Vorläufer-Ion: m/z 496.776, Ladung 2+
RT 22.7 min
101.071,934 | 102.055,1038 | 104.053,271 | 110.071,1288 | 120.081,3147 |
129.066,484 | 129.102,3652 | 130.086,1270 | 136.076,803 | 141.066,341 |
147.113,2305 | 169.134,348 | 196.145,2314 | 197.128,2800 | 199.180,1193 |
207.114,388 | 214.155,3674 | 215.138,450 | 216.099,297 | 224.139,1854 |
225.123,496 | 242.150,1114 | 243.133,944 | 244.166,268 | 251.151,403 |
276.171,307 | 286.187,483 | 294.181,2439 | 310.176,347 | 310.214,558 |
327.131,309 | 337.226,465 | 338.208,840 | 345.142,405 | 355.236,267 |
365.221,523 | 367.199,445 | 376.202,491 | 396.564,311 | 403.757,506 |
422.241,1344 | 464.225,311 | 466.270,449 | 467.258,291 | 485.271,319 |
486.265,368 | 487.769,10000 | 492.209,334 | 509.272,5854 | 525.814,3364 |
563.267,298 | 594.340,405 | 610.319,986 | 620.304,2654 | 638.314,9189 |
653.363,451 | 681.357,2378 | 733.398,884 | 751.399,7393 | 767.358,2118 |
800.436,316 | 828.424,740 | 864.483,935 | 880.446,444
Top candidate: QLIESGAFK
Conf.: almost certain, 99%
Alternative assignments: nothing close
PTMs: none | Formula: C45H73N11O14 | Theoretical neutral mass: 991.5338 Da | Intensity explained: 75% | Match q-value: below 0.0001 | Protein: starch synthase (Amuc_1869, B2UN72) | Organism: Akkermansia muciniphila
Assigned peaks:
101.071,934 "a1" | 102.055,1038 "Imm-E" | 104.053,271 "?" | 110.071,1288 "?" | 120.081,3147 "Imm-F" |
129.066,484 "internal GA" | 129.102,3652 "y1-H2O" | 130.086,1270 "y1-NH3" | 136.076,803 "?" | 141.066,341 "?" |
147.113,2305 "y1" | 169.134,348 "?" | 196.145,2314 "?" | 197.128,2800 "?" | 199.180,1193 "?" |
207.114,388 "?" | 214.155,3674 "a2" | 215.138,450 "internal IE-CO" | 216.099,297 "internal SGA" | 224.139,1854 "b2-H2O" |
225.123,496 "b2-NH3" | 242.150,1114 "b2" | 243.133,944 "internal IE" | 244.166,268 "?" | 251.151,403 "?" |
276.171,307 "y2-H2O" | 286.187,483 "?" | 294.181,2439 "y2" | 310.176,347 "?" | 310.214,558 "?" |
327.131,309 "?" | 337.226,465 "b3-H2O" | 338.208,840 "b3-NH3" | 345.142,405 "internal ESGA" | 355.236,267 "b3" |
365.221,523 "y3" | 367.199,445 "y7-H2O^2" | 376.202,491 "y7^2" | 396.564,311 "?" | 403.757,506 "?" |
422.241,1344 "y4" | 464.225,311 "?" | 466.270,449 "b4-H2O" | 467.258,291 "?" | 485.271,319 "?" |
486.265,368 "?" | 487.769,10000 "precursor-H2O^2" | 492.209,334 "?" | 509.272,5854 "y5" | 525.814,3364 "?" |
563.267,298 "?" | 594.340,405 "?" | 610.319,986 "b6-H2O" | 620.304,2654 "y6-H2O" | 638.314,9189 "y6" |
653.363,451 "?" | 681.357,2378 "b7-H2O" | 733.398,884 "?" | 751.399,7393 "y7" | 767.358,2118 "?" |
800.436,316 "?" | 828.424,740 "b8-H2O" | 864.483,935 "y8" | 880.446,444 "?"

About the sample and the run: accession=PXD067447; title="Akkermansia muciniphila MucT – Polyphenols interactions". Sample: Akkermansia muciniphila ATCC BAA-835. Sample details: strain: MucT (ATCC BAA-835); material: cells; medium: basal medium; treatment: vehicle control; time: 12 h. The sample was digested using trypsin. Spectra were recorded on Orbitrap Exploris 480 using HCD fragmentation.